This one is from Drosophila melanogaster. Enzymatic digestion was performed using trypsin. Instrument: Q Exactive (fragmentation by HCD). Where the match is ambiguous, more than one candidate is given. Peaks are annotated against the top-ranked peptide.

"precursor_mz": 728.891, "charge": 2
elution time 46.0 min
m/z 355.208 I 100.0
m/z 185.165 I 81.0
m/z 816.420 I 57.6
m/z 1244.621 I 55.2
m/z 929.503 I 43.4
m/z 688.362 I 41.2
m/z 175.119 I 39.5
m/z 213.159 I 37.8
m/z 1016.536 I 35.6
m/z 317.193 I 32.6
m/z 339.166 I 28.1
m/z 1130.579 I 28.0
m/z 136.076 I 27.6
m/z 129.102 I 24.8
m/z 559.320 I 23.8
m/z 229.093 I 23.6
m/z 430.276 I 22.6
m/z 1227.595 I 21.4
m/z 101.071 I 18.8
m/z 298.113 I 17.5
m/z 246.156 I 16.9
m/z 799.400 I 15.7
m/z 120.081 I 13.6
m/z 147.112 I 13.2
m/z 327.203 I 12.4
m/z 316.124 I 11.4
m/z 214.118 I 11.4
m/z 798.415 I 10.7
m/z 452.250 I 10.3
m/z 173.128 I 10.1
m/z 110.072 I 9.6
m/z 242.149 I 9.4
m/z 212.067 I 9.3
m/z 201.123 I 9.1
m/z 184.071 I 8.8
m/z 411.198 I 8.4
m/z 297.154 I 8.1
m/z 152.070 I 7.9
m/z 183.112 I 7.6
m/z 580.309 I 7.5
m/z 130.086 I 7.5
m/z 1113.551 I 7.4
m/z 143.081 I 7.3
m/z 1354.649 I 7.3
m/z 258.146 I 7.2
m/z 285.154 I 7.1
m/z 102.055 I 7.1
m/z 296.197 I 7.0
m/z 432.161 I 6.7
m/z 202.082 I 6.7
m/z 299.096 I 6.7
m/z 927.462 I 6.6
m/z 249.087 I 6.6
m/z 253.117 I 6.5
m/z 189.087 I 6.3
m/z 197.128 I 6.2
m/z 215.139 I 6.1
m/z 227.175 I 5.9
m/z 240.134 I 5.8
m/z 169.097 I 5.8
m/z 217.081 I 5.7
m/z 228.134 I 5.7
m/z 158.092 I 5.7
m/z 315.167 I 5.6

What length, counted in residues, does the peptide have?
13 residues in total.

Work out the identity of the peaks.
175.119,y1 +R
246.156,y2 +A
317.193,y3 +A
430.276,y4 +I
559.320,y5 +E
688.362,y6 +E
816.420,y7 +Q
929.503,y8 +L
1016.536,y9 +S
1130.579,y10 +N
1244.621,y11 +N
213.159,b2 +IV
327.203,b3 +N
158.092,y1-NH3
798.415,y7-H2O
799.400,y7-NH3
1113.551,y10-NH3
1227.595,y11-NH3
185.165,a2
143.081,int(AA)
173.128,int(SL-CO)
183.112,int(SL-H2O)
184.071,int(NS-H2O)
201.123,int(SL)
202.082,int(NS)
214.118,int(VN)
229.093,int(NN)
242.149,int(LQ)
297.154,int(NSL-H2O)
298.113,int(NNS-H2O)
315.167,int(NSL)
316.124,int(NNS)
101.071,Imm-Q
102.055,Imm-E

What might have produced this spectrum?
IVNNSLQEEIAAR
P(correct): 99%

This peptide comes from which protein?
LP11564p (CG9545, Q9VMC7), residues 308 to 320 (not unique: other genes encoding it, 1).

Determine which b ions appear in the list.
b2 and b3.

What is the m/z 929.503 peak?
The ion y8 gives the peak at m/z 929.503; it corresponds to the last 8 residues (LQEEIAAR), charge 1+.

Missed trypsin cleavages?
Zero.